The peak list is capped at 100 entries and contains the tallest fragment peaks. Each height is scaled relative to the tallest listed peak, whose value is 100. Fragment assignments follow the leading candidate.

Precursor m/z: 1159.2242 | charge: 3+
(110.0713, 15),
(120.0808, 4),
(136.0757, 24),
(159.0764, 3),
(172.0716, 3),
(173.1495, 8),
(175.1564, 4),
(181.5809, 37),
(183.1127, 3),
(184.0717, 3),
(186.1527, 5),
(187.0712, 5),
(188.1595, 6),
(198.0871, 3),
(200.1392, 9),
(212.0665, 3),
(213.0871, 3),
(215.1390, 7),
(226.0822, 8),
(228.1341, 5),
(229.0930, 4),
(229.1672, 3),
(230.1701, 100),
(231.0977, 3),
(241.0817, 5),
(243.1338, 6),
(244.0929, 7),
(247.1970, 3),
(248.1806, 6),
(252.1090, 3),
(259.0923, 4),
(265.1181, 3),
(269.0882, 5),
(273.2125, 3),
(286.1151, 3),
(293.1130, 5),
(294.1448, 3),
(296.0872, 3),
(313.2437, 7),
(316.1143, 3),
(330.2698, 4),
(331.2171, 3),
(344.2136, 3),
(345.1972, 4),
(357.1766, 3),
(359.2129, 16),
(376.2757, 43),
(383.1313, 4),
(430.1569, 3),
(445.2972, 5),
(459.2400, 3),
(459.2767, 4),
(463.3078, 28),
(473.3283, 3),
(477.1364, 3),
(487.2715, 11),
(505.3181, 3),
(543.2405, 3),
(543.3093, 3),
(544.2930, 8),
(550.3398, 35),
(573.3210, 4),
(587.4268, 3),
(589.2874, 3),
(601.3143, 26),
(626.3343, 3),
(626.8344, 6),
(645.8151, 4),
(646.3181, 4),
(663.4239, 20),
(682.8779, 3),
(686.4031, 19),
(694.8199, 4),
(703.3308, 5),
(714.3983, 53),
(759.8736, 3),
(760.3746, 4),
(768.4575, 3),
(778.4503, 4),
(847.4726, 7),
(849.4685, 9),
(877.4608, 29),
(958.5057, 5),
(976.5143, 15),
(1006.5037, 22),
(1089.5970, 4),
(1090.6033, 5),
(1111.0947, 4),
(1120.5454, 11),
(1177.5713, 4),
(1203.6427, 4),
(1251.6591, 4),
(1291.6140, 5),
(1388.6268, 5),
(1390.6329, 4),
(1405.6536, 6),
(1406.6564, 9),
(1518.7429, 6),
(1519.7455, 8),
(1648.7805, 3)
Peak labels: 136.08: Y immonium; 159.08: internal GE-CO; 172.07: internal NG; 187.07: internal GE; 200.14: internal NI-CO; 215.14: internal IE-CO; 226.08: internal EN-H2O; 228.13: internal NI; 229.09: internal NN; 230.17: intact tag; 231.10: internal EE-CO; 241.08: internal EE-H2O; 243.13: internal IE; 244.09: internal EN; 259.09: internal EE; 265.12: internal YE-CO; 286.12: internal NGN; 293.11: internal YE; 316.11: internal GEE; 331.22: a1; 357.18: internal NIE; 359.21: b1; 376.28: y1; 430.16: internal GEEN; 445.30: y2-H2O; 459.28: a2; 463.31: y2; 487.27: b2; 544.29: b3; 550.34: y3; 573.32: a4; 601.31: b4; 663.42: y4; 686.40: a5; 714.40: b5; 759.87: y12-H3PO4++; 760.37: y12-H3PO4++ isotope; 778.45: y5; 847.47: y6-H3PO4; 849.47: a6; 877.46: b6; 976.51: y7-H3PO4; 1006.50: b7; 1089.60: y8-H3PO4; 1090.60: y8-H3PO4 isotope; 1120.55: b8; 1177.57: b9; 1203.64: y9-H3PO4; 1291.61: b10; 1388.63: b11-NH3; 1405.65: b11; 1406.66: b11 isotope; 1518.74: b12; 1519.75: b12 isotope
Possible identities:
1) (tmt)-EQGGLYENGNNIEIVGEENIES(ph)DISSK(tmt)	firm
Modifications: a TMT 6/10/11-plex tag on the N-terminus, phosphorylation on S22 and a TMT 6/10/11-plex tag on K27; Molecular formula: C138[13C]8H234N35[15N]2O58P; Share of listed intensity explained: 74%; Bond coverage: 17 of 26; Neutral mass: 3474.651 Da

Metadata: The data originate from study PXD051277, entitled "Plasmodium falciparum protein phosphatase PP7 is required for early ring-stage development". Material from Plasmodium falciparum 3D7 was analysed. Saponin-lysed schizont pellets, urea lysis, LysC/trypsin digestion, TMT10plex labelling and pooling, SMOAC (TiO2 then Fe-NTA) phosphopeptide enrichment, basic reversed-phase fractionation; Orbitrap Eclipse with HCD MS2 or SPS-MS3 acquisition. Sample conditions: strain: 3D7 DiCre PP7-HA:loxP; material: schizonts (saponin-lysed parasite pellet); medium: RPMI 1640 with Albumax II in human erythrocytes; extract: SMOAC phosphopeptide enrichment, basic reversed-phase fractionation; tmt channels: vehicle (DMSO) vs rapamycin-induced PP7 disruption, 5 each; fraction: fraction 4. Digested with trypsin. Mass spectrometer Orbitrap Eclipse, fragmentation HCD.